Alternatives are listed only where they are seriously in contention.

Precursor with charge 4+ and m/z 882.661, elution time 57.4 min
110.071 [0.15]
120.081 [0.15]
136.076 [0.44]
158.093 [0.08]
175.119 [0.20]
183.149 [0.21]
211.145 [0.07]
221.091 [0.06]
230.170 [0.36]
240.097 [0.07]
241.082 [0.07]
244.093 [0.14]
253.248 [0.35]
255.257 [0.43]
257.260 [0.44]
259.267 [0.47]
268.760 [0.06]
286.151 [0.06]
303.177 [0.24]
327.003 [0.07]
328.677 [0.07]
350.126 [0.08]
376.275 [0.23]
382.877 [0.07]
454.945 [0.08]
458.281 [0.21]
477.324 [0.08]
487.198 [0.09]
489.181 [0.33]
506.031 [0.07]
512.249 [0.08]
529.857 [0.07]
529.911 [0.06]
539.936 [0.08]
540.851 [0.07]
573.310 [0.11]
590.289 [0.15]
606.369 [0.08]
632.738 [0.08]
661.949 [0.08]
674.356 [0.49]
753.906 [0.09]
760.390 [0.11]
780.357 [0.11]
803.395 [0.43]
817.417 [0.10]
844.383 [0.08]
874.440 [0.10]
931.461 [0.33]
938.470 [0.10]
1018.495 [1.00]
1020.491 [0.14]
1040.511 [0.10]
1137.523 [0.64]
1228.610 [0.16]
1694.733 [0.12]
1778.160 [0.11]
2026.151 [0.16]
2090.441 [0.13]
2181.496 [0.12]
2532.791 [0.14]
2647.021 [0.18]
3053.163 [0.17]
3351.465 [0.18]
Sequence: [+229.1629]-K[+100.0160]TDEYGNPM[+15.9949]NQVDQYGNPISGGGGLTGEAGR [30%] / [+229.1629]-K[+100.0160]TDEYGNP[+15.9949]MNQVDQYGNPISGGGGLTGEAGR [5%]
Localization is not certain.
Measured neutral mass: 3526.615 Da
Fragment matches (top candidate): 175.119 is y1, 303.177 is y3, 590.289 is y6, 760.390 is y8, 817.417 is y9, 874.440 is y10, 931.461 is y11, 1018.495 is y12, 458.281 is b1, 674.356 is b3, 803.395 is b4, 512.249 is b6++, 1137.523 is b7, 158.093 is y1-NH3, 286.151 is y3-NH3, 328.677 is b3-H2O++, 183.149 is internal PI-CO, 211.145 is internal PI, 221.091 is internal YG, 244.093 is internal DQ, 487.198 is internal PM[+15.9949]NQ, 136.076 is imm Y, 230.170 is cleaved tag

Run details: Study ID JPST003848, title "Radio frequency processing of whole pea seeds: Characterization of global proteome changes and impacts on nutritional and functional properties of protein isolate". Biological source: Lathyrus oleraceus subsp. oleraceus. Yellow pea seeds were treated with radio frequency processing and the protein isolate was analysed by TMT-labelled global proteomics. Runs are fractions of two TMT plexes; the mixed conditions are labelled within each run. Digested with trypsin. Instrument | Q Exactive.